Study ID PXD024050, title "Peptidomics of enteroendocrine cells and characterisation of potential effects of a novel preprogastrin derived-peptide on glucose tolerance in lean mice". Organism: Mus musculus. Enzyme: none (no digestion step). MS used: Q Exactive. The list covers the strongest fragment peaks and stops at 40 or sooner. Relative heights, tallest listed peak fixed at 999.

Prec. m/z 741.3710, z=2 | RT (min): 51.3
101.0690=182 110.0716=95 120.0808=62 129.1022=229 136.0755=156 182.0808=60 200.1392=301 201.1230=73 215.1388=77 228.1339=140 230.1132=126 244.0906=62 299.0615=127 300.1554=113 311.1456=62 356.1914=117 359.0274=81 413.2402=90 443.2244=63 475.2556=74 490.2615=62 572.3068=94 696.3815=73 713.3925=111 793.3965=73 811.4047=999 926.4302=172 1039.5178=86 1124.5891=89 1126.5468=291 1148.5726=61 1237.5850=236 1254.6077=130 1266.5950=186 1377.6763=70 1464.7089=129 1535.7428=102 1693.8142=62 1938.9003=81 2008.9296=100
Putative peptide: NLQSLDPSHRISD
Probability: 99%
Not ruled out: none found
Modified residues: none
Monoisotopic mass: 1480.7270 Da
Precursor mass error: +0.3 ppm
Explained intensity: 53%
Bonds covered: 7 of 12
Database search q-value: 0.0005
Protein's organism: Mus musculus
Neutral mass: 1480.727 Da
Peak identities: 811.4047 -> y7, 200.1392 -> a2, 1126.5468 -> y10, 1237.5850 -> y11-NH3, 926.4302 -> y8, 228.1339 -> b2, 1254.6077 -> y11, 356.1914 -> b3, 110.0716 -> imm. H, 1039.5178 -> y9, 793.3965 -> y7-H2O, 201.1230 -> internal-SL, 443.2244 -> b4, 490.2615 -> y4, 1148.5726 -> b10